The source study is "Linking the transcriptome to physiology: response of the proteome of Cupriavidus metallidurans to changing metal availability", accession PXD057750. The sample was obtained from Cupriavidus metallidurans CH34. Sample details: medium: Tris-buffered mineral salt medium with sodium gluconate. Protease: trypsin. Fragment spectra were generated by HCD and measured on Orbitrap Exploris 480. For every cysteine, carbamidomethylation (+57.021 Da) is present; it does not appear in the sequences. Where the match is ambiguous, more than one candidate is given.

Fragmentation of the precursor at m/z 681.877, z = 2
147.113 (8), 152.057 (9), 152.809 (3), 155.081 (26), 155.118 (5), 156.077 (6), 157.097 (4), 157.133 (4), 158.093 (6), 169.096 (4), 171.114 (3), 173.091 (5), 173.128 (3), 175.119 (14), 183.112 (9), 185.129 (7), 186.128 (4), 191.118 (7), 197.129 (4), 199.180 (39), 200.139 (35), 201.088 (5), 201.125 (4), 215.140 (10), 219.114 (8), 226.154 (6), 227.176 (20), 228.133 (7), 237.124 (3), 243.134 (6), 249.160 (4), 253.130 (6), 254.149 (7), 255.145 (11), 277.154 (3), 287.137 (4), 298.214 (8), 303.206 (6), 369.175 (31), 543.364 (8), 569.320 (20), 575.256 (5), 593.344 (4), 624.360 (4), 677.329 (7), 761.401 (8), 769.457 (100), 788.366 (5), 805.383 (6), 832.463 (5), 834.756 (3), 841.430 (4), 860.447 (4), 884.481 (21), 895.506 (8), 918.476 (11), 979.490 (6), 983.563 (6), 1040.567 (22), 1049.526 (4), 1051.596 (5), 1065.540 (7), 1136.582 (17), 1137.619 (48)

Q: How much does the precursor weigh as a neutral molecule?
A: M = (m/z − 1.00728) × 2 = 1361.739 Da.

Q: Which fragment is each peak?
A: 147.11 is y1, 303.21 is y3, 677.33 is y6, 805.38 is y7, 918.48 is y8, 1065.54 is y9, 1136.58 is y10, 227.18 is b2, 298.21 is b3, 788.37 is y7-NH3, 199.18 is a2

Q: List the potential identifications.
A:
- LIAFLQNEMGVK - 99%

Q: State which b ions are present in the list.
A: b2 and b3.

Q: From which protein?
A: Isocitrate dehydrogenase [NADP] (icd, Q1LJA8), residues 175 to 186.

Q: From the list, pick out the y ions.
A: y1, y3, y6, y7, y8, y9 and y10.